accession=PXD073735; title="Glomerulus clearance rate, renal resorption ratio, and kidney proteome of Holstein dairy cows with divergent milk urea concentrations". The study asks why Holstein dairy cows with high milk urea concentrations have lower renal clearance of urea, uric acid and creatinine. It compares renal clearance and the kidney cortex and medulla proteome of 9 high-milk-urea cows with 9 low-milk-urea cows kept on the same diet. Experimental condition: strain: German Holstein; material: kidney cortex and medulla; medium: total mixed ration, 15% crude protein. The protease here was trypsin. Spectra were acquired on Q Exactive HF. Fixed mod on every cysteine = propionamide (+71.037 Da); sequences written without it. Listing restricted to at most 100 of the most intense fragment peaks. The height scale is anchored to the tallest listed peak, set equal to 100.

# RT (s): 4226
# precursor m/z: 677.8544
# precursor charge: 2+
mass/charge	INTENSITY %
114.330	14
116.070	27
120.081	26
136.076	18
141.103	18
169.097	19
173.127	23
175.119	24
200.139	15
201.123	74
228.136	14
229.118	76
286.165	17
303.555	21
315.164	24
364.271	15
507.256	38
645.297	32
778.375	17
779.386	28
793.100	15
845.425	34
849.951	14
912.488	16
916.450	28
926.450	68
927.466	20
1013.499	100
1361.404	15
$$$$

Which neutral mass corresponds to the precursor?
M = (m/z − 1.00728) × 2 = 1353.694 Da.

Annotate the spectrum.
| m/z | ion |
|---|---|
| 175.12 | y_1 +R |
| 645.30 | y_5 |
| 916.45 | y_8 +ASL |
| 1013.50 | y_9 +P |
| 507.26 | y_9²⁺ |
| 229.12 | b_2 +DL |
| 201.12 | a_2 |
| 141.10 | internal-PA-CO |
| 169.10 | internal-PA |
| 136.08 | imm(Y) |

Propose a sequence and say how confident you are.
DLLPASLGSYYR
Estimated probability: 99%
Other possibilities: none

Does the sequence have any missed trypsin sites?
Count: 0.

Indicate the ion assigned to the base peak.
m/z 1013.499 represents y_9, namely the last 9 residues (PASLGSYYR), charge 1+.

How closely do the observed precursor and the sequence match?
With a calculated m/z of 677.8537, the error comes to +1.0 ppm.